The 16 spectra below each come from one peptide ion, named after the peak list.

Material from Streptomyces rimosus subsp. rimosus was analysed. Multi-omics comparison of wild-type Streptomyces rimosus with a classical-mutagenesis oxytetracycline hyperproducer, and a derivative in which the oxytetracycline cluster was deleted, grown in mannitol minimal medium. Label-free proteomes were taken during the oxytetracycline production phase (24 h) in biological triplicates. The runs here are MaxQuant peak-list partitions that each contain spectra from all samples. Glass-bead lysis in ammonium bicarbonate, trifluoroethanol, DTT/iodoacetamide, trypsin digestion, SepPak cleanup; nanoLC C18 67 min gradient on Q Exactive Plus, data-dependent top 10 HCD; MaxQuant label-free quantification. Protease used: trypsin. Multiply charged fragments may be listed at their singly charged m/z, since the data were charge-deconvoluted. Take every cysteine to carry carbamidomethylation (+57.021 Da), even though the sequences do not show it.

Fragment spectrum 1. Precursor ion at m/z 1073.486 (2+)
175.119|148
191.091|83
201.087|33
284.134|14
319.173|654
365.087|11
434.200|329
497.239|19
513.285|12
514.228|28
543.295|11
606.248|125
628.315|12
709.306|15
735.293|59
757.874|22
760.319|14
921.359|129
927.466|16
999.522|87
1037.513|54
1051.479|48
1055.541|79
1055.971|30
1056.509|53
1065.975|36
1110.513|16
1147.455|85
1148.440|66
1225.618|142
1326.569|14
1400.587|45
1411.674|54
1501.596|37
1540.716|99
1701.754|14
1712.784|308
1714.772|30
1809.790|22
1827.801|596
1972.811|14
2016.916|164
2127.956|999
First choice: EAVQSLTGGRPEGEEGDDGSR
Est. probability: 0.99
Formula: C84H136N28O38; Calculated mass: 2144.9570 Da; Bonds covered: 10 of 20; From protein: Coenzyme F420 biosynthesis-associated protein (SRIMR7_17320, A0ABY3Z0T5); Species: Streptomyces rimosus
What each peak is:
* 175.119 = y1
* 319.173 = y3
* 434.200 = y4
* 606.248 = y6
* 735.293 = y7
* 921.359 = y9
* 1147.455 = y11
* 709.306 = y14++
* 2016.916 = y20
* 201.087 = b2
* 999.522 = b10
* 1225.618 = b12
* 1411.674 = b14
* 1540.716 = b15
* 1712.784 = b17
* 1827.801 = b18
* 1400.587 = y14-NH3
* 1501.596 = y15-NH3
* 1701.754 = y17-NH3
* 497.239 = b5-H2O
* 1809.790 = b18-H2O

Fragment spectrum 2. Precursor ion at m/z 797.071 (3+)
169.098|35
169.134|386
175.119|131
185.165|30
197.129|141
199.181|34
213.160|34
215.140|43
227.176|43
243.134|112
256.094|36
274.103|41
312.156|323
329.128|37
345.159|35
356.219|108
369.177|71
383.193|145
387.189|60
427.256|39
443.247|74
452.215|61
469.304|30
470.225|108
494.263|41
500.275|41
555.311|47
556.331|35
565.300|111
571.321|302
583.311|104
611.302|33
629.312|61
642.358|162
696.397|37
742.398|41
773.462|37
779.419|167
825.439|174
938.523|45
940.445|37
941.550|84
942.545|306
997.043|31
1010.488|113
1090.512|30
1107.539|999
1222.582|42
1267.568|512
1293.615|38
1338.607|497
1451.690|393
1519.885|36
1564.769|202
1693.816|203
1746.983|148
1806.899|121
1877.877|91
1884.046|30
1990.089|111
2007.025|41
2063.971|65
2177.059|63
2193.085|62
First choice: PVDASLIEILACPACHAPLADR
Est. probability: 0.99
Formula: C103H169N29O32S2; Calculated mass: 2388.1930 Da; Bonds covered: 16 of 21; From protein: UPF0434 protein SRIMR7_25095 (SRIMR7_25095, A0ABY3Z6Q6); Species: Streptomyces rimosus
What each peak is:
* 175.119 = y1
* 571.321 = y5
* 642.358 = y6
* 779.419 = y7
* 1010.488 = y9
* 1107.539 = y10
* 1267.568 = y11
* 1338.607 = y12
* 1451.690 = y13
* 1564.769 = y14
* 1693.816 = y15
* 1806.899 = y16
* 2007.025 = y18
* 2193.085 = y20
* 197.129 = b2
* 312.156 = b3
* 383.193 = b4
* 470.225 = b5
* 583.311 = b6
* 696.397 = b7
* 825.439 = b8
* 938.523 = b9
* 1090.512 = y10-NH3
* 452.215 = b5-H2O
* 565.300 = b6-H2O
* 169.134 = a2
* 169.098 = int(PA)
* 199.181 = int(LI-CO)
* 215.140 = int(IE-CO)
* 227.176 = int(LI)
* 243.134 = int(IE)
* 256.094 = int(DAS-H2O)
* 274.103 = int(DAS)
* 329.128 = int(ACP)
* 345.159 = int(LAC)
* 356.219 = int(LIE)
* 387.189 = int(DASL)
* 427.256 = int(EILA)
* 469.304 = int(LIEI)

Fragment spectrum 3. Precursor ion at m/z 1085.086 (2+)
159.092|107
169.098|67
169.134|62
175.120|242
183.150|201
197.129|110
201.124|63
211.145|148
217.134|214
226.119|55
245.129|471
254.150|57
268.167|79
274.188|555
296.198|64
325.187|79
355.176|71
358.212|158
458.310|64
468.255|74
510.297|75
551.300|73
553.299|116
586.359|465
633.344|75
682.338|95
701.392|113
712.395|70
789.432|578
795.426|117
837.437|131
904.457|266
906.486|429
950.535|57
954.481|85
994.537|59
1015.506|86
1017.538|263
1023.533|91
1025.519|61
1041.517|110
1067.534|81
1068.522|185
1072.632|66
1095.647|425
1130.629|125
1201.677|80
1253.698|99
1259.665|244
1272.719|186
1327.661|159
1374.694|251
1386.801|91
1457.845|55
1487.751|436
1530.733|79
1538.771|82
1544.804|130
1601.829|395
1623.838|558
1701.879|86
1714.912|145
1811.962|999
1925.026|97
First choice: FPIPLGGLDELIDGVLMDVR
Est. probability: 0.99
Formula: C99H161N23O29S; Calculated mass: 2168.1551 Da; Bonds covered: 14 of 19; From protein: 15-cis-phytoene synthase (crtB2, A0ABY3YVI2); Species: Streptomyces rimosus
What each peak is:
* 175.120 = y1
* 274.188 = y2
* 633.344 = y5
* 789.432 = y7
* 904.457 = y8
* 1017.538 = y9
* 1130.629 = y10
* 1259.665 = y11
* 1374.694 = y12
* 1544.804 = y14
* 1601.829 = y15
* 1714.912 = y16
* 1811.962 = y17
* 906.486 = y17++
* 1925.026 = y18
* 245.129 = b2
* 358.212 = b3
* 217.134 = a2
* 183.150 = int(PI-CO)
* 211.145 = int(PI)
* 268.167 = int(PLG)
* 325.187 = int(PLGG)
* 553.299 = int(PLGGLD)

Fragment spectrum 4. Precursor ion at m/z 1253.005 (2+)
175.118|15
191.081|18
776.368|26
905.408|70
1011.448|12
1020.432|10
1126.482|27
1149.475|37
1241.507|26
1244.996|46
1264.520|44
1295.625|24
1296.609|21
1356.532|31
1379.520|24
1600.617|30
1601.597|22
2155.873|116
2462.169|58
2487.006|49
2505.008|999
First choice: YADLYNRDDDDEDEGNSSQQR
Est. probability: 0.90
Formula: C99H145N31O46; Calculated mass: 2503.9960 Da; Bonds covered: 9 of 20; From protein: DUF3073 domain-containing protein (SRIMR7_21105, A0ABY3Z3V9); Species: Streptomyces rimosus
What each peak is:
* 175.118 = y1
* 776.368 = y7
* 905.408 = y8
* 1020.432 = y9
* 1149.475 = y10
* 1264.520 = y11
* 1379.520 = y12
* 2155.873 = y18
* 1011.448 = b8
* 1126.482 = b9
* 1241.507 = b10
* 1356.532 = b11
* 1600.617 = b13
* 2505.008 = prec

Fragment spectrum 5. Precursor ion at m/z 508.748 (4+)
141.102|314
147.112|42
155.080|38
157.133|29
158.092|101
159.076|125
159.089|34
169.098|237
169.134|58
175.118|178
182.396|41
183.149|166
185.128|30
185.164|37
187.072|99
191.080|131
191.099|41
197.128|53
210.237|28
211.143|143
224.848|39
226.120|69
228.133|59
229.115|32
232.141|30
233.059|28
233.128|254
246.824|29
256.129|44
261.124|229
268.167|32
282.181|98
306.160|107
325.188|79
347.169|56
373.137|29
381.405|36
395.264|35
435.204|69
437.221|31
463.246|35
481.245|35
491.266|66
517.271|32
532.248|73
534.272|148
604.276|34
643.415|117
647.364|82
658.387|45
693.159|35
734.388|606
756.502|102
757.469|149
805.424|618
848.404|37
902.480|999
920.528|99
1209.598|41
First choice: DAADILRPVFDATDGQDGR
Est. probability: 0.90
Formula: C85H134N26O32; Calculated mass: 2030.9657 Da; Bonds covered: 6 of 18; From protein: Transaldolase (tal2, A0ABY3ZE15); Species: Streptomyces rimosus
What each peak is:
* 175.118 = y1
* 232.141 = y2
* 347.169 = y3
* 532.248 = y5
* 187.072 = b2
* 373.137 = b4
* 158.092 = y1-NH3
* 229.115 = y4-H2O++
* 159.076 = a2

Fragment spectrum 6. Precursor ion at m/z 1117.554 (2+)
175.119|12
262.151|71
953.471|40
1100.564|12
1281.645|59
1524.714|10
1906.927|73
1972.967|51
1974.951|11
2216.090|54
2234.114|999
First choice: VIDRPEAGDGTNYLIVGSDSR
Est. probability: 0.90
Formula: C94H152N28O35; Calculated mass: 2233.0975 Da; Bonds covered: 4 of 20; From protein: Transcriptional regulator YvhJ (yvhJ, A0ABY3Z5M4); Species: Streptomyces rimosus
What each peak is:
* 175.119 = y1
* 262.151 = y2
* 1281.645 = y12
* 1906.927 = y18
* 953.471 = b9
* 1972.967 = b19
* 2234.114 = prec

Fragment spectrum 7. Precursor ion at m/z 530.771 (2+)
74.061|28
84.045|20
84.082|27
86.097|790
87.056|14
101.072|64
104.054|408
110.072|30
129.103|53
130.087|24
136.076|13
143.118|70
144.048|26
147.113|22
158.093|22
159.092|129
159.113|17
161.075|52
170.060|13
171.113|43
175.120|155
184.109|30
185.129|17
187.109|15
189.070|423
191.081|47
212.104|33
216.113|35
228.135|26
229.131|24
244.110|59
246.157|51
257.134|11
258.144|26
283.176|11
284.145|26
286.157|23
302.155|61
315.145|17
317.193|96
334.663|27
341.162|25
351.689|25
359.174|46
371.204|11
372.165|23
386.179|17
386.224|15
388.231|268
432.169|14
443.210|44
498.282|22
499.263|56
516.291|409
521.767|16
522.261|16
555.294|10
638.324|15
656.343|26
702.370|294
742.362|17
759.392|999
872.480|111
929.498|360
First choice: MGLGWQAAAR
Est. probability: 0.99
Formula: C46H73N15O12S; Calculated mass: 1059.5284 Da; Bonds covered: 9 of 9; From protein: Stress response protein SCP2 (yceC1, A0ABY3YVC0); Species: Streptomyces rimosus
What each peak is:
* 175.120 = y1
* 246.157 = y2
* 317.193 = y3
* 388.231 = y4
* 516.291 = y5
* 702.370 = y6
* 351.689 = y6++
* 759.392 = y7
* 872.480 = y8
* 929.498 = y9
* 189.070 = b2
* 302.155 = b3
* 359.174 = b4
* 158.093 = y1-NH3
* 229.131 = y2-NH3
* 371.204 = y4-NH3
* 499.263 = y5-NH3
* 742.362 = y7-NH3
* 284.145 = b3-H2O
* 341.162 = b4-H2O
* 161.075 = a2
* 521.767 = prec-H2O++
* 522.261 = prec-NH3++
* 143.118 = int(GL-CO)
* 171.113 = int(GL)
* 216.113 = int(GW-CO)
* 228.135 = int(GLG)
* 244.110 = int(GW)
* 315.145 = int(WQ)
* 372.165 = int(GWQ)
* 84.045 = imm Q-NH3
* 86.097 = imm L/I
* 101.072 = imm Q
* 104.054 = imm M
* 159.092 = imm W

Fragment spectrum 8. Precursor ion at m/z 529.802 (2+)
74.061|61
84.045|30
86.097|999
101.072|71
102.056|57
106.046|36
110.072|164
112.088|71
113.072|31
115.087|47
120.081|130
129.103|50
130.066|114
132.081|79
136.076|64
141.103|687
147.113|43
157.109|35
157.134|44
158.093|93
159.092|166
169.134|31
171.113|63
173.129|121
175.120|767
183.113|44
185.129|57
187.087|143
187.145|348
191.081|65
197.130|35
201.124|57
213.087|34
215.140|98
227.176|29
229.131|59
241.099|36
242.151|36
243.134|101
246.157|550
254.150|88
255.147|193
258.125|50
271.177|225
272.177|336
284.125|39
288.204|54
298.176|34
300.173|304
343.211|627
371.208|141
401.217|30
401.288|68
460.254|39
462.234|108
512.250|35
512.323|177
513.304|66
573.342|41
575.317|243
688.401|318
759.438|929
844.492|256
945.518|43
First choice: LWALLTDAR
Est. probability: 0.99
Formula: C49H79N13O13; Calculated mass: 1057.5920 Da; Bonds covered: 7 of 8; From protein: Hydrolase (SRIMR7_13515, A0ABY3YZ94); Species: Streptomyces rimosus
What each peak is:
* 175.120 = y1
* 246.157 = y2
* 462.234 = y4
* 575.317 = y5
* 688.401 = y6
* 759.438 = y7
* 945.518 = y8
* 300.173 = b2
* 371.208 = b3
* 157.109 = y1-H2O
* 158.093 = y1-NH3
* 229.131 = y2-NH3
* 272.177 = a2
* 343.211 = a3
* 157.134 = int(AL-CO)
* 185.129 = int(AL)
* 187.145 = int(LT-CO)
* 197.130 = int(LT-H2O)
* 215.140 = int(LT)
* 227.176 = int(LL)
* 258.125 = int(WA)
* 74.061 = imm T
* 86.097 = imm L/I
* 112.088 = imm R-NH3
* 159.092 = imm W

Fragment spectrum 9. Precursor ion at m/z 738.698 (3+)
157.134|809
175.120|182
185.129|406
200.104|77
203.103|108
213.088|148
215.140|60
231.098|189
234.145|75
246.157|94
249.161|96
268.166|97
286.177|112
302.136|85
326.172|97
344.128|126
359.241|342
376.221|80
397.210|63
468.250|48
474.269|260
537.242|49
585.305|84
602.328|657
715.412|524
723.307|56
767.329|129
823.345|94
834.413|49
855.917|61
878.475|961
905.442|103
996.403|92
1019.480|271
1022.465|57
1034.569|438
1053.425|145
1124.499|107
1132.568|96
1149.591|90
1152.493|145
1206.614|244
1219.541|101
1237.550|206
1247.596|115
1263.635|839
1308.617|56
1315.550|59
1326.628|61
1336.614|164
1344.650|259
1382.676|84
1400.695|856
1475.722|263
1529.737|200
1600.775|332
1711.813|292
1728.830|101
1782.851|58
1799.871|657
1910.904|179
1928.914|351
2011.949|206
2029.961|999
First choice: ALTEAQAEHGGDGVYLQDIAR
Est. probability: 0.99
Formula: C94H148N28O34; Calculated mass: 2213.0713 Da; Bonds covered: 19 of 20; From protein: Uncharacterized protein (SRIMR7_13465, A0ABY3Z3V8); Species: Streptomyces rimosus
What each peak is:
* 175.120 = y1
* 246.157 = y2
* 359.241 = y3
* 474.269 = y4
* 602.328 = y5
* 715.412 = y6
* 878.475 = y7
* 1034.569 = y9
* 1149.591 = y10
* 1206.614 = y11
* 1263.635 = y12
* 1400.695 = y13
* 1529.737 = y14
* 1600.775 = y15
* 1728.830 = y16
* 1799.871 = y17
* 1928.914 = y18
* 2029.961 = y19
* 185.129 = b2
* 286.177 = b3
* 1237.550 = b13
* 1336.614 = b14
* 585.305 = y5-NH3
* 1132.568 = y10-NH3
* 1382.676 = y13-H2O
* 1711.813 = y16-NH3
* 855.917 = y16-H2O++
* 1782.851 = y17-NH3
* 1910.904 = y18-H2O
* 2011.949 = y19-H2O
* 268.166 = b3-H2O
* 397.210 = b4-H2O
* 468.250 = b5-H2O
* 1219.541 = b13-H2O
* 157.134 = a2
* 1308.617 = a14
* 200.104 = int(AQ)
* 203.103 = int(TE-CO)
* 213.088 = int(TE-H2O)
* 215.140 = int(LT)
* 231.098 = int(TE)
* 302.136 = int(TEA)

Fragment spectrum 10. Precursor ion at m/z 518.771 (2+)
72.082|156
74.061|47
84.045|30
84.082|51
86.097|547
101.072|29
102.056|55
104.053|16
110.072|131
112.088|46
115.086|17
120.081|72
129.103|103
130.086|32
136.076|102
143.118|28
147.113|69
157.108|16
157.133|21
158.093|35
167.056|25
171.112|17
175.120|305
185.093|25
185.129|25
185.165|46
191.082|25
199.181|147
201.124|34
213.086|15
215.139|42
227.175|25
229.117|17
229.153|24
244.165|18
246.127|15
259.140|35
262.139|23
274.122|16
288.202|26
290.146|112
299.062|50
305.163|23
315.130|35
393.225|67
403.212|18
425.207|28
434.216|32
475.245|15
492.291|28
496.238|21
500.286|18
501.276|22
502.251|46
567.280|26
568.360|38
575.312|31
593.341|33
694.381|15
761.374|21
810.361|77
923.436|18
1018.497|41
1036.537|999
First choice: LLDQAAYDK
Est. probability: 0.99
Formula: C46H73N11O16; Calculated mass: 1035.5237 Da; Bonds covered: 7 of 8; From protein: Glutamate-1-semialdehyde 2,1-aminomutase (hemL2, A0ABY3Z3R8); Species: Streptomyces rimosus
What each peak is:
* 147.113 = y1
* 262.139 = y2
* 425.207 = y3
* 496.238 = y4
* 567.280 = y5
* 810.361 = y7
* 923.436 = y8
* 227.175 = b2
* 129.103 = y1-H2O
* 130.086 = y1-NH3
* 199.181 = a2
* 315.130 = int(DQA)
* 84.045 = imm Q-NH3
* 84.082 = imm K-NH3
* 86.097 = imm L/I
* 101.072 = imm Q
* 136.076 = imm Y

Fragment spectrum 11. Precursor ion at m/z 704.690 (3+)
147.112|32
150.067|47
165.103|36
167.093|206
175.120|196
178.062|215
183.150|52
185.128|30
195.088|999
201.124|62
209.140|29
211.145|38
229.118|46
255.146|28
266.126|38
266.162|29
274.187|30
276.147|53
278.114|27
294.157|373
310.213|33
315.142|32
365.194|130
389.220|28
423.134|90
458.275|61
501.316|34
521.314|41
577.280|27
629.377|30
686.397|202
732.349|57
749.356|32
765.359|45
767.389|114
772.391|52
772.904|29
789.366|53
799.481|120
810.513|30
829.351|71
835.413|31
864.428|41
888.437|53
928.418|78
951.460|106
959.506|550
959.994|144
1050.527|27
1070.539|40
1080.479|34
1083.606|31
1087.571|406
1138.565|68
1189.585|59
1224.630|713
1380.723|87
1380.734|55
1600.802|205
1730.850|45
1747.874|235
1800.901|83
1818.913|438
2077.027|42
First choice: GHVAFGYGVHQCLGQNLVR
Est. probability: 0.99
Formula: C93H142N30O25S; Calculated mass: 2111.0483 Da; Bonds covered: 16 of 18; From protein: Pentalenic acid synthase (SRIMR7_01710, A0ABY3YSC3); Species: Streptomyces rimosus
What each peak is:
* 175.120 = y1
* 274.187 = y2
* 501.316 = y4
* 629.377 = y5
* 686.397 = y6
* 799.481 = y7
* 959.506 = y8
* 1087.571 = y9
* 1224.630 = y10
* 1380.723 = y12
* 772.391 = y13++
* 1600.802 = y14
* 1747.874 = y15
* 1818.913 = y16
* 195.088 = b2
* 294.157 = b3
* 365.194 = b4
* 732.349 = b7
* 789.366 = b8
* 888.437 = b9
* 577.280 = b11++
* 1070.539 = y9-NH3
* 1730.850 = y15-NH3
* 276.147 = b3-H2O
* 167.093 = a2
* 266.162 = a3
* 266.126 = int(HQ)
* 278.114 = int(GYG)

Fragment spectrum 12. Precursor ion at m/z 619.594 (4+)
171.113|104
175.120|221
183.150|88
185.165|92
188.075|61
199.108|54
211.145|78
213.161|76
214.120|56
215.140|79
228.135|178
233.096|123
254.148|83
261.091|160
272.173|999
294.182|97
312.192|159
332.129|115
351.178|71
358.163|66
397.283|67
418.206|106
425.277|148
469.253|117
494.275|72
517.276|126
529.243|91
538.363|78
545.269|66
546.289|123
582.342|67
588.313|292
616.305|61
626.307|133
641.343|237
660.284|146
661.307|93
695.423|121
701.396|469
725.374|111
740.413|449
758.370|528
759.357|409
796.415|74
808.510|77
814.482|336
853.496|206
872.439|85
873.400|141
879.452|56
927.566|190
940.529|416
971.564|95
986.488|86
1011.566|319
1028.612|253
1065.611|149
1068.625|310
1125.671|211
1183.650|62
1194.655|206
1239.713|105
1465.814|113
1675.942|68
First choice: VNHFGAVATLEGLRPLLAAGTDPR
Est. probability: 0.90
Formula: C110H179N33O32; Calculated mass: 2474.3394 Da; Bonds covered: 11 of 23; From protein: 3-alpha-hydroxysteroid dehydrogenase/carbonyl reductase (hsdA, A0ABY3YVE0); Species: Streptomyces rimosus
What each peak is:
* 175.120 = y1
* 272.173 = y2
* 545.269 = y5
* 616.305 = y6
* 214.120 = b2
* 351.178 = b3
* 626.307 = b6
* 725.374 = b7
* 796.415 = b8
* 1465.814 = b14
* 1675.942 = b16
* 879.452 = b9-H2O

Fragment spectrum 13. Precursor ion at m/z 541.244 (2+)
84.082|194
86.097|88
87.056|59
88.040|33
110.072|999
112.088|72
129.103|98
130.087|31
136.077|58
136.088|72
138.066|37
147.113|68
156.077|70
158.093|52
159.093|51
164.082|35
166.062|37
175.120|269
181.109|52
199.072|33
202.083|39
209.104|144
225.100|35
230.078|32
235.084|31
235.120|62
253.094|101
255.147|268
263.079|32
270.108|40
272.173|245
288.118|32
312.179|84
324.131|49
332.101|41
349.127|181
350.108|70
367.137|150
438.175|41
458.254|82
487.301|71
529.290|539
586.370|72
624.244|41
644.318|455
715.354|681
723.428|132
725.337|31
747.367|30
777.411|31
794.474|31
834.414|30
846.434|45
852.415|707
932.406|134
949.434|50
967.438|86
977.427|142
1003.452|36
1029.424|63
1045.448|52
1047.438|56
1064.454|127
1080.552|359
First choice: NDHADAWPR
Est. probability: 0.99
Formula: C46H64N16O15; Calculated mass: 1080.4737 Da; Bonds covered: 8 of 8; From protein: Methoxymalonate biosynthesis protein (SRIMR7_12715, A0ABY3YZ74); Species: Streptomyces rimosus
What each peak is:
* 175.120 = y1
* 272.173 = y2
* 458.254 = y3
* 529.290 = y4
* 644.318 = y5
* 715.354 = y6
* 852.415 = y7
* 967.438 = y8
* 230.078 = b2
* 367.137 = b3
* 438.175 = b4
* 624.244 = b6
* 158.093 = y1-NH3
* 255.147 = y2-NH3
* 949.434 = y8-H2O
* 349.127 = b3-H2O
* 350.108 = b3-NH3
* 87.056 = a1
* 202.083 = a2
* 181.109 = int(HA-CO)
* 209.104 = int(HA)
* 225.100 = int(DH-CO)
* 253.094 = int(DH)
* 324.131 = int(DHA)
* 88.040 = imm D
* 110.072 = imm H
* 112.088 = imm R-NH3
* 159.093 = imm W

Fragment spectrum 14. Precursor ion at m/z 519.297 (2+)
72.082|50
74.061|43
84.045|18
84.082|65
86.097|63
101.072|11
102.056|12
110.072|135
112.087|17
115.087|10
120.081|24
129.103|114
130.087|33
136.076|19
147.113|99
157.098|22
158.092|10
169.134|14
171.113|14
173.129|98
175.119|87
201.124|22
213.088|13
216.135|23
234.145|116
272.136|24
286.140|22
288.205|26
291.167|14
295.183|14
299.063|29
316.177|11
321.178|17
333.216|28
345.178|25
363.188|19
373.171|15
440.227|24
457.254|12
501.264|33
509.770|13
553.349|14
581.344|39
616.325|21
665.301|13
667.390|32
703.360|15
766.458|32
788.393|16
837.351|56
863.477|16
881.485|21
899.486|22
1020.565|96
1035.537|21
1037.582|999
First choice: RDVPLPGQR
Est. probability: 0.90
Formula: C44H76N16O13; Calculated mass: 1036.5778 Da; Bonds covered: 5 of 8; From protein: HTH-type transcriptional repressor GlcR (glcR, A0ABY3YZD9); Species: Streptomyces rimosus
What each peak is:
* 175.119 = y1
* 457.254 = y4
* 667.390 = y6
* 766.458 = y7
* 881.485 = y8
* 272.136 = b2
* 581.344 = b5
* 863.477 = b8
* 158.092 = y1-NH3
* 440.227 = y4-NH3
* 553.349 = a5
* 1037.582 = prec
* 72.082 = imm V
* 84.045 = imm Q-NH3
* 86.097 = imm L/I
* 101.072 = imm Q
* 112.087 = imm R-NH3

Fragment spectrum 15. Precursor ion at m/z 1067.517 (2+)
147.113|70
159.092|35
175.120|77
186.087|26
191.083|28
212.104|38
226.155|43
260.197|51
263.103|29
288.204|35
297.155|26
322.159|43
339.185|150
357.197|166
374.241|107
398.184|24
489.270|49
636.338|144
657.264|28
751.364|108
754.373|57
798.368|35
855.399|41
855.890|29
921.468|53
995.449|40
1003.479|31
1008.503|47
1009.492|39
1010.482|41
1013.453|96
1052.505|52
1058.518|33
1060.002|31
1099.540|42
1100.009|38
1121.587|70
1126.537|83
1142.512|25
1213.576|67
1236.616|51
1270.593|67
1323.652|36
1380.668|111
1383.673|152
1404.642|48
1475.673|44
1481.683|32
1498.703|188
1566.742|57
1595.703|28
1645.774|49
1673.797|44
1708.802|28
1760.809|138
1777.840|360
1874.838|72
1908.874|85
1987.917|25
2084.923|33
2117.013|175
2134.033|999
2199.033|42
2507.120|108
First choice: KPMPNWGSDLSGIDFDNIK
Est. probability: 0.99
Formula: C95H144N24O30S; Calculated mass: 2133.0201 Da; Bonds covered: 17 of 18; From protein: FeS cluster assembly protein SufB (sufB, A0ABY3Z8R3); Species: Streptomyces rimosus
What each peak is:
* 147.113 = y1
* 260.197 = y2
* 374.241 = y3
* 489.270 = y4
* 636.338 = y5
* 751.364 = y6
* 921.468 = y8
* 1008.503 = y9
* 1121.587 = y10
* 1236.616 = y11
* 1323.652 = y12
* 1380.668 = y13
* 1566.742 = y14
* 1777.840 = y16
* 1908.874 = y17
* 1003.479 = y18++
* 226.155 = b2
* 357.197 = b3
* 754.373 = b6
* 1013.453 = b9
* 1126.537 = b10
* 1213.576 = b11
* 1270.593 = b12
* 1383.673 = b13
* 1498.703 = b14
* 1645.774 = b15
* 1760.809 = b16
* 1874.838 = b17
* 1987.917 = b18
* 339.185 = b3-H2O
* 995.449 = b9-H2O
* 1481.683 = b14-NH3
* 1058.518 = prec-H2O++
* 2134.033 = prec
* 212.104 = int(PN)
* 263.103 = int(DF)
* 398.184 = int(PNW)
* 657.264 = int(PNWGSD)
* 159.092 = imm W

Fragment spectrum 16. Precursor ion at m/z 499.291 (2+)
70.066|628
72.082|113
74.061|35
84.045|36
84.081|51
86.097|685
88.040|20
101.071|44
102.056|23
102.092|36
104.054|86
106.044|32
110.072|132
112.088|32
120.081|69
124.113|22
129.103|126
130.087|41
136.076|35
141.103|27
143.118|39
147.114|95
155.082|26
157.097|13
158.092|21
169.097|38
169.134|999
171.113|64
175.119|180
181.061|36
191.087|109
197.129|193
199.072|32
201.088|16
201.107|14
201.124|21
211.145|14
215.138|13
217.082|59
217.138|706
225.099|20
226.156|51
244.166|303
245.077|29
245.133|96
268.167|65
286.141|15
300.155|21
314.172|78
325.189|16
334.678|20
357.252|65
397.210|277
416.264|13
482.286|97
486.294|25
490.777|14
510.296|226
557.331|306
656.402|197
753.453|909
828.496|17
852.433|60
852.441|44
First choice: IMPVAELPK
Est. probability: 0.99
Formula: C46H80N10O12S; Calculated mass: 996.5678 Da; Bonds covered: 7 of 8; From protein: Acetyl-coenzyme A synthetase (acsA2, A0ABY3Z215); Species: Streptomyces rimosus
What each peak is:
* 147.114 = y1
* 244.166 = y2
* 357.252 = y3
* 486.294 = y4
* 557.331 = y5
* 656.402 = y6
* 753.453 = y7
* 245.133 = b2
* 129.103 = y1-H2O
* 130.087 = y1-NH3
* 226.156 = y2-H2O
* 217.138 = a2
* 490.777 = prec-NH3++
* 143.118 = int(VA-CO)
* 169.134 = int(PV-CO)
* 171.113 = int(VA)
* 197.129 = int(PV)
* 201.088 = int(AE)
* 211.145 = int(LP)
* 268.167 = int(PVA)
* 300.155 = int(VAE)
* 314.172 = int(AEL)
* 397.210 = int(PVAE)
* 510.296 = int(PVAEL)
* 70.066 = imm P
* 72.082 = imm V
* 84.045 = imm E-H2O
* 84.081 = imm K-NH3
* 86.097 = imm L/I
* 102.056 = imm E
* 104.054 = imm M